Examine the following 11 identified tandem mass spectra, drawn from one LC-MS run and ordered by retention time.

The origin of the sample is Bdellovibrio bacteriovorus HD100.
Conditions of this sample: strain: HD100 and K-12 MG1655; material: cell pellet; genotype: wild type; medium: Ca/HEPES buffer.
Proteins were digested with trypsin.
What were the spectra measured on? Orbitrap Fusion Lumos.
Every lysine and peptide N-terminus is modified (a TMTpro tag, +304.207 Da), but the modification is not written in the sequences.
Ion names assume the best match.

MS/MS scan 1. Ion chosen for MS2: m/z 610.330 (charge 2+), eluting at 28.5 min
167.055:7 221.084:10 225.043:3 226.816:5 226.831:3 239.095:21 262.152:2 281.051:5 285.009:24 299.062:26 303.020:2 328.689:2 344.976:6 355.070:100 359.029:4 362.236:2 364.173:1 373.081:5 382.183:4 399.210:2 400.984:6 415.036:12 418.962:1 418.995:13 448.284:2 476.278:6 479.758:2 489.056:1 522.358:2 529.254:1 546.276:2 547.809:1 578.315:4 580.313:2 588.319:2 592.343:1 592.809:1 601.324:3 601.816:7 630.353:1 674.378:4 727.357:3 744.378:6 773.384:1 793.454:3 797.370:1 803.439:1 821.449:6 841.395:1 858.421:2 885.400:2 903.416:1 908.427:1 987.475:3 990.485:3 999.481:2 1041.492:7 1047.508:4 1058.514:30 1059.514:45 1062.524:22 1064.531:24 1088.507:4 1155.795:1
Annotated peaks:
mz,ion
262.152,y2
362.236,b1
382.183,y3-NH3
399.210,y3
448.284,a2
476.278,b2
479.758,b6++
529.254,y4-NH3
546.276,y4
601.324,prec-H2O++
601.816,prec-NH3++
674.378,b4
727.357,y6-NH3
744.378,y6
793.454,a5
803.439,b5-H2O
821.449,b5
841.395,y7-NH3
858.421,y7
Suggested sequence: GNPTFHSR (confidence 0.90)
Calculated monoisotopic mass: 1218.6430 Da
Order not fixed by the main ion series: P3-T4, S7-R8

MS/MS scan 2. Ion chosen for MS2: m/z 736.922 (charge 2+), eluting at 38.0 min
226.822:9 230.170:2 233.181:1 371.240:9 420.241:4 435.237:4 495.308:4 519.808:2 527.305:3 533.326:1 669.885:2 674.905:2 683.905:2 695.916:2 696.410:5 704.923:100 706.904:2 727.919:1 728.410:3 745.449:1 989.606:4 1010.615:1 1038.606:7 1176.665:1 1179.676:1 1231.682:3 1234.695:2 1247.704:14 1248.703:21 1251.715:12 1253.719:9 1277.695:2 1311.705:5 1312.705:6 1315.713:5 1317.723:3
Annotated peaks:
mz,ion
371.240,y3-CH4SO
420.241,b1
435.237,y3
495.308,y6-CH4SO++
519.808,b4++
527.305,y6++
704.923,prec-CH4SO++
727.919,prec-H2O++
728.410,prec-NH3++
989.606,y6-CH4SO
1010.615,a4
1038.606,b4
Suggested sequence: DKADM[+15.9949]LR (confidence 0.85)
Calculated monoisotopic mass: 1471.8314 Da
Order not fixed by the main ion series: K2-D4, M5-R7

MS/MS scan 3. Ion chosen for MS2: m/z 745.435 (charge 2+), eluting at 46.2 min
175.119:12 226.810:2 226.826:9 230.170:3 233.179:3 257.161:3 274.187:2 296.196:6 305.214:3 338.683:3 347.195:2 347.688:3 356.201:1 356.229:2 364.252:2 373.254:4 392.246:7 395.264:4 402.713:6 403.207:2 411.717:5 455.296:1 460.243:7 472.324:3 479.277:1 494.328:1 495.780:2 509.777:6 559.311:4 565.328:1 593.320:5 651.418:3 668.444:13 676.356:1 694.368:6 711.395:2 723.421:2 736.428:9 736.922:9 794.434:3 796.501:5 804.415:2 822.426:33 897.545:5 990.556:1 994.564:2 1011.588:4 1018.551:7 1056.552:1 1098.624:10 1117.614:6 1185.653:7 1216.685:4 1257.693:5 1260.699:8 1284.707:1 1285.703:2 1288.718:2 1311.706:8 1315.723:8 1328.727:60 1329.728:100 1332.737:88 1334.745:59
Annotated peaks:
mz,ion
175.119,y1
257.161,y2-NH3
274.187,y2
296.196,internal PVV
305.214,intact tag
356.229,y3-NH3
364.252,a1
373.254,y3
392.246,b1
395.264,internal PVVV
455.296,y4-NH3
472.324,y4
479.277,b2
565.328,a3
593.320,b3
651.418,y6-NH3
668.444,y6
676.356,b4-H2O
694.368,b4
736.428,prec-H2O++
736.922,prec-NH3++
794.434,a5
796.501,y7
804.415,b5-H2O
822.426,b5
897.545,y8
990.556,a7
994.564,y9-NH3
1011.588,y9
1018.551,b7
1098.624,y10
1117.614,b8
1216.685,b9
Suggested sequence: SSNTQPVVVVR (confidence 0.99)
Calculated monoisotopic mass: 1488.8585 Da
Order not fixed by the main ion series: P6-V7

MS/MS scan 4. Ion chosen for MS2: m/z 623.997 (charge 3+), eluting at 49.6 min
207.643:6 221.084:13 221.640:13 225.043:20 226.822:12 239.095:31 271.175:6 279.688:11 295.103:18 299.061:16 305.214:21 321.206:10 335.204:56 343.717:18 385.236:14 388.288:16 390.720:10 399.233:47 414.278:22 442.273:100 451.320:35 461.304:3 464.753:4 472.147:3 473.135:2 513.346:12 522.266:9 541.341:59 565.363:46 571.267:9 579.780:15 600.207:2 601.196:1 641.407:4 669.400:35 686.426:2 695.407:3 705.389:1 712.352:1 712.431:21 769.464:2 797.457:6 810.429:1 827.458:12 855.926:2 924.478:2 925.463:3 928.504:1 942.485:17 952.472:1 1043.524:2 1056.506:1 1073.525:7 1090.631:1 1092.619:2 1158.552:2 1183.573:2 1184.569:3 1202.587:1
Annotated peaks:
mz,ion
221.640,b1++
271.175,b2++
305.214,intact tag
335.204,b3++
390.720,b4-NH3++
399.233,b4++
414.278,a1
442.273,b1
451.320,y1
464.753,b5++
513.346,a2
522.266,b6++
541.341,b2
565.363,y2
571.267,b7-NH3++
579.780,b7++
641.407,a3
669.400,b3
695.407,y3-NH3
712.431,y3
769.464,a4
797.457,b4
810.429,y4-NH3
827.458,y4
924.478,y5-H2O
925.463,y5-NH3
928.504,b5
942.485,y5
1043.524,b6
1056.506,y6-NH3
1073.525,y6
1158.552,b7
1183.573,y7-H2O
Suggested sequence: HVQQMDDFNK (confidence 0.99)
Calculated monoisotopic mass: 1868.9700 Da
Order not fixed by the main ion series: none

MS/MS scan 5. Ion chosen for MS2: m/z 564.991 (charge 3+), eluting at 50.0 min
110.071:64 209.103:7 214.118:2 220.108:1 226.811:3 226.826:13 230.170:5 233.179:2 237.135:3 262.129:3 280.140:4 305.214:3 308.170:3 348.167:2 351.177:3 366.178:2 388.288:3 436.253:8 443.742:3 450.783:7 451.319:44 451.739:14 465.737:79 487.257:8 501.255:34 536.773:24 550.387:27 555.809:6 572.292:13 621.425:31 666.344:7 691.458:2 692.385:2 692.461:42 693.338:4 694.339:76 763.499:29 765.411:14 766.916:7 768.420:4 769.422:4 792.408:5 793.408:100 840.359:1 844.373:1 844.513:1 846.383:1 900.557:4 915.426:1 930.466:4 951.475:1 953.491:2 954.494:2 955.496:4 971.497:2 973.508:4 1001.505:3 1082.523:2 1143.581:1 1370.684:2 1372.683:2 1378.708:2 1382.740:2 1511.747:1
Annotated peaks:
mz,ion
110.071,imm H
209.103,internal HA
214.118,internal AAA
237.135,internal VH
280.140,internal HAA
305.214,intact tag
308.170,internal VHA
348.167,internal EVH-H2O
351.177,internal HAAA
366.178,internal EVH
436.253,b1
450.783,y6++
451.319,y1
465.737,b5++
501.255,b6++
536.773,b7++
550.387,y2
572.292,b8++
621.425,y3
666.344,a3
692.461,y4
694.339,b3
763.499,y5
765.411,a4
793.408,b4
900.557,y6
930.466,b5
973.508,a6
1001.505,b6
1143.581,b8
Suggested sequence: MEEVHAAAVK (confidence 0.99)
Calculated monoisotopic mass: 1691.9526 Da
Order not fixed by the main ion series: none

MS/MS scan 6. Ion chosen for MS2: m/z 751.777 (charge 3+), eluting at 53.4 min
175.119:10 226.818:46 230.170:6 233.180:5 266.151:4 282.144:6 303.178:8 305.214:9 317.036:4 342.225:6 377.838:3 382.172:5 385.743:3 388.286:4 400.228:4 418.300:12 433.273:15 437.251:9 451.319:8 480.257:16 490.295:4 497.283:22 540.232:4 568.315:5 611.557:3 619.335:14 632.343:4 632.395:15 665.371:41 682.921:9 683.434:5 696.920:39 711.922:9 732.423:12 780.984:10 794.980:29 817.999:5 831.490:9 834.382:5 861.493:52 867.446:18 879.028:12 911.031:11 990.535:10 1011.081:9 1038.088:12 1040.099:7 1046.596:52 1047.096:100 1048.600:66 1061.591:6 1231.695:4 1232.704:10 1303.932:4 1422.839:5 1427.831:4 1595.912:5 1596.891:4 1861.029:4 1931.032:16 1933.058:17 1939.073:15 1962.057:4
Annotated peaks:
mz,ion
175.119,y1
266.151,internal PAP
303.178,y2
305.214,intact tag
400.228,y3
433.273,b1
480.257,y4-NH3
490.295,b2
497.283,y4
568.315,y5
619.335,b3
632.395,b6++
665.371,y6
696.920,b7++
711.922,y10++
732.423,b4
794.980,b9++
817.999,y12++
831.490,b5
861.493,y8
879.028,b11++
911.031,y14++
990.535,y9
1040.099,b14++
1422.839,y10
Suggested sequence: QGEIVKEPVPAPPQR (confidence 0.99)
Calculated monoisotopic mass: 2252.3138 Da
Order not fixed by the main ion series: P8-V9

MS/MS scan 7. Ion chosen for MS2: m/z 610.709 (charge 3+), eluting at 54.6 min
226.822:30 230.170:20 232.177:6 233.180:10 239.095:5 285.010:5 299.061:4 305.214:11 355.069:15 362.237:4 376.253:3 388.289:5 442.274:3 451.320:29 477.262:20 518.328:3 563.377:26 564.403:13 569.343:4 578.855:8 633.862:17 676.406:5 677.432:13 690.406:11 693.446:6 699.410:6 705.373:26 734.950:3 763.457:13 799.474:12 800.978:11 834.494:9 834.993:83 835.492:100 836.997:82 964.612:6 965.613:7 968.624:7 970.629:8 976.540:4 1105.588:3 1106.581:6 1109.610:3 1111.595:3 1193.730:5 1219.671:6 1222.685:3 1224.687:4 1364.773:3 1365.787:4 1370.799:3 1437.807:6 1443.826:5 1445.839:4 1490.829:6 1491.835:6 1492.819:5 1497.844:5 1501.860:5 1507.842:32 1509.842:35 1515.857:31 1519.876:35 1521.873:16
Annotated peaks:
mz,ion
305.214,intact tag
362.237,b1
451.320,y1
477.262,b2
563.377,y4++
564.403,y2
569.343,b5++
633.862,b6++
677.432,y6++
690.406,b7++
693.446,y3
705.373,b4
734.950,y7++
Suggested sequence: GDLDKEIK (confidence 0.99)
Calculated monoisotopic mass: 1829.1080 Da
Order not fixed by the main ion series: L3-D4

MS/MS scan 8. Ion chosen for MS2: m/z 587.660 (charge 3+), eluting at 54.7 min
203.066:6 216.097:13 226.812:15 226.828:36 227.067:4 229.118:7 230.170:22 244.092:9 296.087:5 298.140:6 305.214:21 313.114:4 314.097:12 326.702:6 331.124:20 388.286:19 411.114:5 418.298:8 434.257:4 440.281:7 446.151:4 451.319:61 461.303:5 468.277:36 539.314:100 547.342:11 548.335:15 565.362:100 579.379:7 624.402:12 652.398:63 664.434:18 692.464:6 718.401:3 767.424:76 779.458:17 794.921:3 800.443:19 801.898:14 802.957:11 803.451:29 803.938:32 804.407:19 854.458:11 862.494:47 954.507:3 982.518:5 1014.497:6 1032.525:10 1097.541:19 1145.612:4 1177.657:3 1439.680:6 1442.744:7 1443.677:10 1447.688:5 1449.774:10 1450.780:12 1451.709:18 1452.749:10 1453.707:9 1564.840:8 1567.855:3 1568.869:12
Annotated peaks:
mz,ion
203.066,internal DS
216.097,internal SQ
229.118,internal LD
244.092,internal QD
305.214,intact tag
313.114,internal DSQ-H2O
331.124,internal DSQ
440.281,a1
446.151,internal DSQD
451.319,y1
468.277,b1
539.314,b2
548.335,y2-NH3
565.362,y2
624.402,a3
652.398,b3
664.434,y3
767.424,b4
779.458,y4
854.458,b5
982.518,b6
1097.541,b7
Suggested sequence: YALDSQDVNK (confidence 0.99)
Calculated monoisotopic mass: 1759.9602 Da
Order not fixed by the main ion series: none

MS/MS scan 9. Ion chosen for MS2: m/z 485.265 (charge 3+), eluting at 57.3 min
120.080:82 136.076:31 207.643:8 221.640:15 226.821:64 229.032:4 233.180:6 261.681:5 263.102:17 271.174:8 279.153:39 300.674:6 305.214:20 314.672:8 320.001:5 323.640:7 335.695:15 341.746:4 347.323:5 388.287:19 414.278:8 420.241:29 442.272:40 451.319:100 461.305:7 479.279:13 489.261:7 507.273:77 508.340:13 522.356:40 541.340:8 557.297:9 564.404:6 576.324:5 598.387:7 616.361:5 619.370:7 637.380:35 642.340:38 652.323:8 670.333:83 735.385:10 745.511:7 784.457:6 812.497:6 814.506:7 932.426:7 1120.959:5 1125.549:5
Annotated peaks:
mz,ion
120.080,imm F
136.076,imm Y
261.681,y2++
263.102,internal FD
305.214,intact tag
420.241,b1
451.319,y1
479.279,a2
489.261,b2-H2O
507.273,b2
522.356,y2
619.370,y3-H2O
637.380,y3
642.340,a3
652.323,b3-H2O
670.333,b3
784.457,y4
932.426,b5
Suggested sequence: DSYFDAK (confidence 0.99)
Calculated monoisotopic mass: 1452.7746 Da
Order not fixed by the main ion series: none

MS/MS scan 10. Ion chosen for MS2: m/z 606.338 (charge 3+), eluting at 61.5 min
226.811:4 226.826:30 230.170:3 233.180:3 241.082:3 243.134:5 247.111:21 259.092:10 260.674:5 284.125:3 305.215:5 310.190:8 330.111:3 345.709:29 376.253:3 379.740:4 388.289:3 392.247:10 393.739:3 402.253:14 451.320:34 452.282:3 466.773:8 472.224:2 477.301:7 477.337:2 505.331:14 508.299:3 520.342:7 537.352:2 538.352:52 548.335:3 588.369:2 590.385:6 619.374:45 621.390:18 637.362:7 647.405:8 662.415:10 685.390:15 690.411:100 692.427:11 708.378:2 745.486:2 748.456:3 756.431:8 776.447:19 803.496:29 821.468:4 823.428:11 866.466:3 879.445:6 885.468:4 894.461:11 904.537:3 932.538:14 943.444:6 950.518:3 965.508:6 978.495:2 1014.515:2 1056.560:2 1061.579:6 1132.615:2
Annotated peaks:
mz,ion
241.082,internal EE-H2O
243.134,internal LE
259.092,internal EE
260.674,y2-H2O++
305.215,intact tag
392.247,b1
451.320,y1
477.337,a2
505.331,b2
520.342,y2-H2O
538.352,y2
619.374,b3
621.390,y3-CH4SO
662.415,a4
685.390,y3
690.411,b4
692.427,y4-CH4SO
756.431,y4
803.496,b5
821.468,y5-CH4SO
885.468,y5
904.537,a6
932.538,b6
950.518,y6-CH4SO
1014.515,y6
1061.579,b7
1132.615,b8
Suggested sequence: SINALEEAM[+15.9949]SK (confidence 0.99)
Calculated monoisotopic mass: 1815.9897 Da
Order not fixed by the main ion series: none
Likely co-fragmented peptide: ATLGEVGNAEHM[+15.9949]LR (3+, m/z 606.66): b2 477.301, b3 590.385, b4 647.405, b5 776.447, y8 943.444

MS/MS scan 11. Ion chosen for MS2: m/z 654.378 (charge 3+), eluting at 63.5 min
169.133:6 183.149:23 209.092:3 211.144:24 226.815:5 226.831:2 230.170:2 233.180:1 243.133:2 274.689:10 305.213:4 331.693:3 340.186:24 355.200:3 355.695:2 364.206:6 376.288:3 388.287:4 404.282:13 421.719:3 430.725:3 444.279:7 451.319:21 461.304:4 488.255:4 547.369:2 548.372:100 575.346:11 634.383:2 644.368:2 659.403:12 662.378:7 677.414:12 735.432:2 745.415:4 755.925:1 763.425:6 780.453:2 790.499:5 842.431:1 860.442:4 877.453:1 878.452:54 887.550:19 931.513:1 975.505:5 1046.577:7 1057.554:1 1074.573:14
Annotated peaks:
mz,ion
183.149,internal PL-CO
211.144,internal PL
243.133,internal LE
274.689,y2++
305.213,intact tag
340.186,internal PLE
376.288,a1
404.282,b1
444.279,y5++
451.319,y1
461.304,b2
548.372,y2
575.346,b3
634.383,a4
644.368,b4-H2O
659.403,y3-H2O
662.378,b4
677.414,y3
735.432,a5
745.415,b5-H2O
763.425,b5
790.499,y4
860.442,b6-H2O
878.452,b6
887.550,y5
975.505,b7
1046.577,a8
1057.554,b8-NH3
1074.573,b8
Suggested sequence: VGNSTDPVPLEPK (confidence 0.99)
Calculated monoisotopic mass: 1960.1126 Da
Order not fixed by the main ion series: none